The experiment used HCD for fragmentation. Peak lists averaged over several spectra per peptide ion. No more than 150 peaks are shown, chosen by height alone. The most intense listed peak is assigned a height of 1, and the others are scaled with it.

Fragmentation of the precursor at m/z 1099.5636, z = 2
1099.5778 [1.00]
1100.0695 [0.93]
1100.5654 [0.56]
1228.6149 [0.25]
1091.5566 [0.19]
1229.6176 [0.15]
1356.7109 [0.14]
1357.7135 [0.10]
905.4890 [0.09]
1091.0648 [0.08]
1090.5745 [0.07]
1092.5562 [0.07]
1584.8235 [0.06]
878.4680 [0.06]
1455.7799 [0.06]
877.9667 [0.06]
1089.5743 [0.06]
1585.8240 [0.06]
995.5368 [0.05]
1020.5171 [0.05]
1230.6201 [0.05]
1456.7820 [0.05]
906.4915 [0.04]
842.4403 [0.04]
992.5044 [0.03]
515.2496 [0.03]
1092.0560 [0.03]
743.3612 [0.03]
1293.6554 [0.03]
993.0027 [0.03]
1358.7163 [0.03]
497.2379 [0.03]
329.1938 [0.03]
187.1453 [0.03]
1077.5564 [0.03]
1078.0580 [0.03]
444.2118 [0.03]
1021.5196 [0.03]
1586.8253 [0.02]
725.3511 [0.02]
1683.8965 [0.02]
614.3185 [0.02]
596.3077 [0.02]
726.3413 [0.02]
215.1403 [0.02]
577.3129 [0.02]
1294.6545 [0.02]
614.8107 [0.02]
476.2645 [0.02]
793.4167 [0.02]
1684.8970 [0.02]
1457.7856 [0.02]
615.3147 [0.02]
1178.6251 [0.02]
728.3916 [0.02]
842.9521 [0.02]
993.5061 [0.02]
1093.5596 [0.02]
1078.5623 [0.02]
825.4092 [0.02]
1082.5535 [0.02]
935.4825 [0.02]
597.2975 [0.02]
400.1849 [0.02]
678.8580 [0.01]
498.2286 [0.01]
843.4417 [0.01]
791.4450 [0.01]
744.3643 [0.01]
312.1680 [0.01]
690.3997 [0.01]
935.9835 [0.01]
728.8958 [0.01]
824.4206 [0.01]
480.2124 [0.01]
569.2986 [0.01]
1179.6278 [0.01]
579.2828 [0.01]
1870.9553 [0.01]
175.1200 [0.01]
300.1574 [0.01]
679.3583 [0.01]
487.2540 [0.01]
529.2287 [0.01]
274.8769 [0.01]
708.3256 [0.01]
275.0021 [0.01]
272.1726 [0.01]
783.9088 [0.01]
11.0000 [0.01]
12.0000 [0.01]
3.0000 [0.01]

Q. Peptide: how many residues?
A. 20 residues in total.

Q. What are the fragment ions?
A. 175.1200 (y1+ +R), 272.1726 (y2+ +P), 476.2645 (y4+ +FG), 577.3129 (y5+ +T), 690.3997 (y6+ +L), 791.4450 (y7+ +T), 905.4890 (y8+ +N), 1020.5171 (y9+ +D), 1091.5566 (y10+ +A), 1228.6149 (y11+ +H), 614.8107 (y11++), 1356.7109 (y12+ +K), 678.8580 (y12++), 1455.7799 (y13+ +V), 728.3916 (y13++), 1584.8235 (y14+ +E), 1683.8965 (y15+ +V), 877.9667 (y16++ +A), 992.5044 (y18++ +ND), 215.1403 (b2+ +TL), 444.2118 (b4+ +ND), 515.2496 (b5+ +A), 614.3185 (b6+ +V), 743.3612 (b7+ +E), 1178.6251 (b11+), 1293.6554 (b12+ +D), 935.4825 (b17++), 312.1680 (y3-NH3+), 783.9088 (y14-H2O++), 497.2379 (b5-H2O+), 596.3077 (b6-H2O+), 597.2975 (b6-NH3+), 725.3511 (b7-H2O+), 726.3413 (b7-NH3+), 824.4206 (b8-H2O+), 825.4092 (b8-NH3+), 1089.5743 (b10-H2O+), 187.1453 (a2+), 487.2540 (a5+), 1090.5745 (precursor-H2O++), 1099.5778 (precursor++), 300.1574 (internal-AVE), 400.1849 (internal-NDAV), 615.3147 (y11++ iso1), 679.3583 (y12++ iso1), 728.8958 (y13++ iso1), 744.3643 (b7+ iso1), 878.4680 (y16++ iso1), 906.4915 (y8+ iso1), 935.9835 (b17++ iso1), 993.0027 (y18++ iso1), 993.5061 (y18++ iso2), 1021.5196 (y9+ iso1), 1091.0648 (precursor-H2O++ iso1), 1092.5562 (y10+ iso1), 1093.5596 (y10+ iso2), 1100.0695 (precursor++ iso1), 1100.5654 (precursor++ iso2), 1179.6278 (b11+ iso1), 1229.6176 (y11+ iso1), 1230.6201 (y11+ iso2), 1294.6545 (b12+ iso1), 1357.7135 (y12+ iso1), 1358.7163 (y12+ iso2), 1456.7820 (y13+ iso1), 1457.7856 (y13+ iso2), 1585.8240 (y14+ iso1), 1586.8253 (y14+ iso2), 1684.8970 (y15+ iso1)

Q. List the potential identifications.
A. TLNDAVEVKHADNTLTFGPR
Est. probability: 0.99

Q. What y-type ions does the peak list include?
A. y1, y2, y4, y5, y6, y7, y8, y9, y10, y11, y12, y13, y14, y15, y16 and y18.

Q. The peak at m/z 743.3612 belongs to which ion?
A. The ion b7+ accounts for m/z 743.3612: the first 7 residues (TLNDAVE), charge 1+.

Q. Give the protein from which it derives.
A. Large ribosomal subunit protein uL6 (rplF, P0AG55), residues 36 to 55.

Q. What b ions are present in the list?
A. b2, b4, b5, b6, b7, b11, b12 and b17.